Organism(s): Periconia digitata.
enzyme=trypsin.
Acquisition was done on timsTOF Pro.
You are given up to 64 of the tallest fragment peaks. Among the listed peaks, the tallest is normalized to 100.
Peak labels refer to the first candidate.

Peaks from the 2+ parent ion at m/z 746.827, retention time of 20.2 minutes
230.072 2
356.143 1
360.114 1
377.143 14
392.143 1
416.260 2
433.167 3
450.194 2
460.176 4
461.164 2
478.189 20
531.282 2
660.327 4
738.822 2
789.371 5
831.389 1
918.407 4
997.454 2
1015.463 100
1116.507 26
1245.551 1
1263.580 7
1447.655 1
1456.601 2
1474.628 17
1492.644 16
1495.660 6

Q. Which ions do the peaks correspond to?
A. y3 at 416.26 | y4 at 531.28 | y5 at 660.33 | y6 at 789.37 | y7 at 918.41 | y8 at 1015.46 | y9 at 1116.51 | y10 at 1263.58 | b2 at 230.07 | b3 at 377.14 | b4 at 478.19 | y8-H2O at 997.45 | y10-H2O at 1245.55 | b3-NH3 at 360.11 | b4-H2O at 460.18 | b4-NH3 at 461.16 | a4 at 450.19 | parent at 1492.64 | int(PEE) at 356.14

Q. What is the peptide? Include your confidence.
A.
1. NDFTPEEEDQIR (prob. 0.99)

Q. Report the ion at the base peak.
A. m/z 1015.463 is assigned as y8, that is, the last 8 residues (PEEEDQIR), charge 1+.

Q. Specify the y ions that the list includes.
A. y3, y4, y5, y6, y7, y8, y9 and y10.